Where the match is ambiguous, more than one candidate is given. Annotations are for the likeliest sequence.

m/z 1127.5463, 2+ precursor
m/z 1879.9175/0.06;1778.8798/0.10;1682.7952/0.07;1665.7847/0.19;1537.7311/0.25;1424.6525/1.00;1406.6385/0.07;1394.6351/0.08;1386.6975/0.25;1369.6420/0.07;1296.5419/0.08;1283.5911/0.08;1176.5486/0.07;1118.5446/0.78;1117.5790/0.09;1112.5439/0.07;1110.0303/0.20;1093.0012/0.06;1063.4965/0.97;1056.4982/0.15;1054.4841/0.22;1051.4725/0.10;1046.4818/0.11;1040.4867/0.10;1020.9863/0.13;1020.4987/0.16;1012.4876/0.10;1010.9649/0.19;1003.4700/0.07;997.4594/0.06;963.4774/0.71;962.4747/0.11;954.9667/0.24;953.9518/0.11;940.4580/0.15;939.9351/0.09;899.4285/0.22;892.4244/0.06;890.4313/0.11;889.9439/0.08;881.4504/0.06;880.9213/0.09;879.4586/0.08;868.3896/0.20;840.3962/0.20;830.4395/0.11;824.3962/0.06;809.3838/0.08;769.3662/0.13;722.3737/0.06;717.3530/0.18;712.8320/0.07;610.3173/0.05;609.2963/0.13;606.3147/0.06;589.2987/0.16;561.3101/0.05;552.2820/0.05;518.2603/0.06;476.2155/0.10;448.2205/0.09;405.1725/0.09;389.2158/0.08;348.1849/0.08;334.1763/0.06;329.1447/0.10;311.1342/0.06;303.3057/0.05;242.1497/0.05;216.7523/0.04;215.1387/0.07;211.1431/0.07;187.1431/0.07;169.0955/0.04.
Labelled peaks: nothing assigned
Candidate: no peptide assigned
Neutral mass: 2253.078 Da

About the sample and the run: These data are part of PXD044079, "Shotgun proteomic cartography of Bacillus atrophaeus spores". Sample source (organism): Bacillus atrophaeus ATCC 9372. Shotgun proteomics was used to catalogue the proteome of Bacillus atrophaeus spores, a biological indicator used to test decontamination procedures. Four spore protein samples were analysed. Sample details: strain: ATCC 9372; material: spores; extract: SDS-PAGE single band, trypsin digest. Cleavage enzyme: trypsin. The instrument used was Q Exactive HF.